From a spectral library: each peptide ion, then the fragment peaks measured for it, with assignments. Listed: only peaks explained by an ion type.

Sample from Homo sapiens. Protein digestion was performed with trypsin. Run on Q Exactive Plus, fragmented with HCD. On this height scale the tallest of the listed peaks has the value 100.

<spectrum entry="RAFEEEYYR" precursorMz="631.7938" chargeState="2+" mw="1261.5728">
<mzs>175.119 136.076 623.280 762.341 1106.479 925.404 501.246 158.092 112.087 321.155 1035.441 1060.475 157.108 759.331 734.345 897.408 504.256 745.310 1088.466 102.055 120.081 211.119 622.790 888.371</mzs>
<intensities>100 96 96 57 40 37 29 26 26 25 22 22 21 19 18 16 15 15 15 14 12 11 10 10</intensities>
<assignment>"y1" "imm(Y)" "prec-17^2" "b6" "y8" "b7" "y3" "y1-17" "imm(R-17)" "y2-17" "y7" "a8" "y1-18" "y5" "a6" "a7" "b4" "b6-17" "b8" "imm(E)" "imm(F)" "b2-17" "prec-18^2" "y6"</assignment>
</spectrum>
Confidence: 0.99

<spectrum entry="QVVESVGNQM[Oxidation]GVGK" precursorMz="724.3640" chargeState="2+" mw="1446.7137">
<mzs>129.102 200.139 147.113 806.380 310.175 228.134 204.133 1220.570 130.086 742.380 210.124 992.469 101.071 309.191 715.355 905.438 360.222 1121.531 102.055 327.201 1156.594 438.234</mzs>
<intensities>100 63 54 48 41 40 26 26 25 23 23 21 19 18 16 16 15 15 14 13 13 12</intensities>
<assignment>"y1-18" "a2" "y1" "y8" "b3-17" "b2" "y2" "y12" "y1-17" "y8-64" "b2-18" "y10" "a1" "b3-18" "prec-18^2" "y9" "y4" "y11" "imm(E)" "b3" "y12-64" "b4-18"</assignment>
</spectrum>
Confidence: 0.99